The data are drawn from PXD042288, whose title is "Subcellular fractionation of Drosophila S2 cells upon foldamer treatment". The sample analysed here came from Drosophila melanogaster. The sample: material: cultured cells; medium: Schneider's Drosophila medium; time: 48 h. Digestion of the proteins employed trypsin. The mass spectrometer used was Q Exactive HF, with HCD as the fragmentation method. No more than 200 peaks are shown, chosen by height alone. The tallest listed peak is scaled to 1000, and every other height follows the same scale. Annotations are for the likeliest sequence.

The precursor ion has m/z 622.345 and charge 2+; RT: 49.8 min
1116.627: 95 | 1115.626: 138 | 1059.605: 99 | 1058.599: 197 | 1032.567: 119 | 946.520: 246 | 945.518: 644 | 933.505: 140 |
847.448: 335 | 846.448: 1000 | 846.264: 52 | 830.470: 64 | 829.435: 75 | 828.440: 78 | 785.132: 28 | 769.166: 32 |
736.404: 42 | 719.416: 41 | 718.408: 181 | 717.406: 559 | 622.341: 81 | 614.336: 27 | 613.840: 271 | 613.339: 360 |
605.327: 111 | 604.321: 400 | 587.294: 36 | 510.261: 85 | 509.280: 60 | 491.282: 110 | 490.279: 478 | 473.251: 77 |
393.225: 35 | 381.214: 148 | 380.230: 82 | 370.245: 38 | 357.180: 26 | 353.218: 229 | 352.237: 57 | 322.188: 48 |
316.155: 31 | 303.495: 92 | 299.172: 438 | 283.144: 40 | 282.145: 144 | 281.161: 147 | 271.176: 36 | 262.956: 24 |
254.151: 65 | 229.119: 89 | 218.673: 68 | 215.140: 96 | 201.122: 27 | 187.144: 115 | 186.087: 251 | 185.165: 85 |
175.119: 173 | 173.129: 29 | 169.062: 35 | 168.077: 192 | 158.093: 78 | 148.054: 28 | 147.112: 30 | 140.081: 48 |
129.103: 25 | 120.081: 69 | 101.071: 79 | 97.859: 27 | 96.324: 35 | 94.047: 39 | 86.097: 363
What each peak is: 86.097 -> L/I immonium; 101.071 -> a(1); 120.081 -> F immonium; 158.093 -> a(2); 168.077 -> b(2)-H2O; 169.062 -> b(2)-NH3; 175.119 -> y(1); 186.087 -> b(2); 201.122 -> int. VE-CO; 229.119 -> int. VE; 271.176 -> a(3); 281.161 -> b(3)-H2O; 282.145 -> b(3)-NH3; 299.172 -> b(3); 322.188 -> y(2); 357.180 -> int. ELN; 380.230 -> b(4)-H2O; 381.214 -> b(4)-NH3; 393.225 -> y(3); 473.251 -> y(4)-NH3; 490.279 -> y(4); 491.282 -> y(4) 13C; 510.261 -> b(5)-NH3; 587.294 -> y(5)-NH3; 604.321 -> y(5); 605.327 -> y(5) 13C; 613.339 -> parent-H2O^2+; 613.840 -> parent-H2O^2+ 13C; 614.336 -> parent-H2O^2+ 13C2; 622.341 -> parent^2+; 717.406 -> y(6); 718.408 -> y(6) 13C; 719.416 -> y(6) 13C2; 736.404 -> b(7)-H2O; 828.440 -> y(7)-H2O; 846.448 -> y(7); 847.448 -> y(7) 13C; 945.518 -> y(8); 946.520 -> y(8) 13C; 1058.599 -> y(9); 1059.605 -> y(9) 13C; 1115.626 -> y(10); 1116.627 -> y(10) 13C
Putative peptide: QGLVELNPAFR
Confidence: 0.99
Modified residues: none | Monoisotopic mass: 1242.6721 Da | Intensity explained: 82% | Cleavages seen: 10 of 10 | Source protein: LD01937p (Dmel\CG12567, Q7PLS1) | Location: 69-79 | Taxon: Drosophila melanogaster | Neutral mass: 1242.675 Da